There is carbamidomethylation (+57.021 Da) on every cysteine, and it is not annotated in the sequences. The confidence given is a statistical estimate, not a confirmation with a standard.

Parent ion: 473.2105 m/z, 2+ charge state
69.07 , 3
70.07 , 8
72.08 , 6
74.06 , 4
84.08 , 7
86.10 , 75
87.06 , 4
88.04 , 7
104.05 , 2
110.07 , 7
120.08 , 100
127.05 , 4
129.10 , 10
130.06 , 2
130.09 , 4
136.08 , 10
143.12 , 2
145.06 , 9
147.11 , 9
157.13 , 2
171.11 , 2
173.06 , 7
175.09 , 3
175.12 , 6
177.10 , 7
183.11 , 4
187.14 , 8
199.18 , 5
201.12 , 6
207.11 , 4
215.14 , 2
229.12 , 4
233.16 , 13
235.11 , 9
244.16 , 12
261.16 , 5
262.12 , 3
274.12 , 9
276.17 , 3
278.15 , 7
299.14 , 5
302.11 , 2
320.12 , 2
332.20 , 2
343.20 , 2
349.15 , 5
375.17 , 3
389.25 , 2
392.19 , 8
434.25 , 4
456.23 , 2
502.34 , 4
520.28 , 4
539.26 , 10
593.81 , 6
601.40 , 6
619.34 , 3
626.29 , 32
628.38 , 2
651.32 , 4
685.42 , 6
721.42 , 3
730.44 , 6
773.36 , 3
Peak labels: immonium K-NH3 = 84.08, immonium N = 87.06, a1 = 88.04, immonium M = 104.05, immonium F = 120.08, y1-H2O = 129.10, y1-NH3 = 130.09, a2 = 145.06, y1 = 147.11, b2 = 173.06, y2 = 278.15, b3-H2O = 302.11, b3 = 320.12, int. SFN = 349.15, y3-NH3 = 375.17, y3 = 392.19, y4 = 539.26, y5 = 626.29, y6 = 773.36
Top hit: DGFSFNMK, very high
Modifications: none
Chemical formula: C42H60N10O13S
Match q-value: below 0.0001
From protein: Uncharacterized protein (A0A7M7TCF4)
Taxon: Nasonia vitripennis
Apparently also in the isolation window: IDFGDHEVLLTR, charge 3, m/z 472.25; its peaks: y1 = 175.12, b2 = 229.12, y2 = 276.17, y3 = 389.25, y4 = 502.34, y5 = 601.40, y6 = 730.44

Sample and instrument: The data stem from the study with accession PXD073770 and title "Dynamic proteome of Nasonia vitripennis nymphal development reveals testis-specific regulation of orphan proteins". Organism(s): Nasonia vitripennis. Digestion of the proteins employed trypsin. Data were collected on Q Exactive HF.